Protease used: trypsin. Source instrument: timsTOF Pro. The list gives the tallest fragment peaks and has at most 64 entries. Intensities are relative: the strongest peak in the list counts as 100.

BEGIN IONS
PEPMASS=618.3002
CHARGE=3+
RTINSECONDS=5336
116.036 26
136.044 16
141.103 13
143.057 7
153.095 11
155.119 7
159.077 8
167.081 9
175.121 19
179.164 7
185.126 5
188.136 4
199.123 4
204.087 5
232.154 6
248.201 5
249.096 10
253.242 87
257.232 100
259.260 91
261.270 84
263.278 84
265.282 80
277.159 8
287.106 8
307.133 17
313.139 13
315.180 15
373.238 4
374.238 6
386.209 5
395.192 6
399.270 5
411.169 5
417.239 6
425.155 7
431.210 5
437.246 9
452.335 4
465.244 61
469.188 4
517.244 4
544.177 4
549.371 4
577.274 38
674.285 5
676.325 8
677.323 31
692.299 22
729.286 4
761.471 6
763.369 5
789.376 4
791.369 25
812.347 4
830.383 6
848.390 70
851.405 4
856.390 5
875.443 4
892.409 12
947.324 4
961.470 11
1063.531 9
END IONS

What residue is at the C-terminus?
R, that is, arginine.

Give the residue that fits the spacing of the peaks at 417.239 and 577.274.
That is a gap of 160.035, so it matches cysteine (C) with carbamidomethylation (residue mass 160.031).

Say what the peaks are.
- y(1), 175.121
- y(3), 417.239
- a(1), 437.246
- b(1), 465.244
- y(4), 577.274
- y(5)-H2O, 674.285
- b(3), 677.323
- y(5), 692.299
- a(4), 763.369
- b(4), 791.369
- y(7)-H2O, 830.383
- y(7), 848.390
- b(5), 892.409
- y(8), 961.470

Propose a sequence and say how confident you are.
1) [TMTpro]-C[Carbamidomethyl]PDNTLGVDC[Carbamidomethyl]IER | 99%